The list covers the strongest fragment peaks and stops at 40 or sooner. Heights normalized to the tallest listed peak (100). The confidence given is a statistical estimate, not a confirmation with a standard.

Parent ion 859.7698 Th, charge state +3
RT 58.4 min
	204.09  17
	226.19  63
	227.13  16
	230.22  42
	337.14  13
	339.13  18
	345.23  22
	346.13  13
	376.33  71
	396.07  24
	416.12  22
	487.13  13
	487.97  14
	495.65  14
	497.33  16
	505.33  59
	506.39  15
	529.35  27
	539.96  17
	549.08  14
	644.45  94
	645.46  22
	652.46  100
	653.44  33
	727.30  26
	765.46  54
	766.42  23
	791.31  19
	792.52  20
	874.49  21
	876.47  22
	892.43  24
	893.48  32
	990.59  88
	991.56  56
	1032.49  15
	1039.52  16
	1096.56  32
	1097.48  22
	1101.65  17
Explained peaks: 376.33 y1; 505.33 y2; 652.46 y3; 765.46 y4; 893.48 y5; 990.59 y6; 345.23 b1; 416.12 b2; 529.35 b3; 644.45 b4; 791.31 b5; 892.43 b6; 1039.52 b7; 1096.56 b8; 876.47 y5-NH3; 874.49 b6-H2O; 1101.65 b17++ or y7-NH3; 506.39 y2 13C; 645.46 b4 13C; 653.44 y3 13C; 766.42 y4 13C; 991.56 y6 13C; 1097.48 b8 13C
Best match: [+229.1629]-DALDM[+15.9949]TFGFTDQPQLFEK[+229.1629] (99%)
Modifications: a TMT 6/10/11-plex tag on the N-terminus, oxidation on M5 and a TMT 6/10/11-plex tag on K18
Formula: C111[13C]8H179N23[15N]2O36S
Theoretical neutral mass: 2576.2874 Da
Explained intensity: 71%
Protein: Protein disulfide-isomerase A2 (Pdia2, D3Z6P0)
Location: 199-216
Protein's organism: Mus musculus
Order not fixed by the main ion series: F9-Q12

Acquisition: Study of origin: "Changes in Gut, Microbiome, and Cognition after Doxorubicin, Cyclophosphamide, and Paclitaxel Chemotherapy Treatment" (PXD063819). The sample under study is from Mus musculus. The proteins were cleaved with trypsin. What were the spectra measured on? Orbitrap Eclipse. Fragments were measured at unit resolution, so match them within 0.5 m/z.